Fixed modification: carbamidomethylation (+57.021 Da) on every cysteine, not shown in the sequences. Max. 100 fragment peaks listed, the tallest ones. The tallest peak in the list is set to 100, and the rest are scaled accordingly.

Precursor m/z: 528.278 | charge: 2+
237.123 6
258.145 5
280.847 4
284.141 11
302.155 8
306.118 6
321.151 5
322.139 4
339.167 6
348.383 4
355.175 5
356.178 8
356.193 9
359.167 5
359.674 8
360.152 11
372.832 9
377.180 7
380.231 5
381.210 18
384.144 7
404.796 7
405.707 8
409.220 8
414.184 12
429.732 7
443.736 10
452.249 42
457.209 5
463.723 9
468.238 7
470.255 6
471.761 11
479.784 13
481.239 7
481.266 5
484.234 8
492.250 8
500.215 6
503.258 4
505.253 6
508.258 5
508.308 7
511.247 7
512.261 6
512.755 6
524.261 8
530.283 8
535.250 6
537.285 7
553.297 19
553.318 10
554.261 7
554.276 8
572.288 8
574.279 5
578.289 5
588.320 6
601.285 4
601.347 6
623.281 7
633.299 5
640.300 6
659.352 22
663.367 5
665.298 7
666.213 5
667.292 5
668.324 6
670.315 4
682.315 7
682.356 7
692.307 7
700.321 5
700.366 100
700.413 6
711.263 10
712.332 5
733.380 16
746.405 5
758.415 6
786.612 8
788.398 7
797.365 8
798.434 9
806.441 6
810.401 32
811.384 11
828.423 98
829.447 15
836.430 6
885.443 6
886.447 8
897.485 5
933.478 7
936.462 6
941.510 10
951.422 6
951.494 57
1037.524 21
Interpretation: NLQFTAAYK (prob. 0.99)
PTMs: none
Chemical formula: C49H74N12O14
Theoretical neutral mass: 1054.5447 Da
Share of listed intensity explained: 35%
Cleavages seen: 6 of 8
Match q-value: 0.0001
Source protein: L-threonine dehydratase catabolic TdcB (CCNA_03750, A0A0H3CE74)
Species: Caulobacter vibrioides
Peptide ends: one end was not made by the enzyme
Fragment annotation: 339.167 b3-NH3; 356.193 b3; 377.180 internal-QFT; 381.210 y3; 405.707 y7-H2O++; 452.249 y4; 503.258 b4; 553.297 y5; 682.356 y6-H2O; 700.366 y6; 810.401 y7-H2O; 811.384 y7-NH3; 828.423 y7; 941.510 y8

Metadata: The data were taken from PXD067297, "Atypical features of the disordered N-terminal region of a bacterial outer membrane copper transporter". The sample was sourced from Caulobacter vibrioides NA1000. Recorded for this sample: strain: NA1000; medium: PYE. Digestion was done with trypsin. Instrument: timsTOF Pro.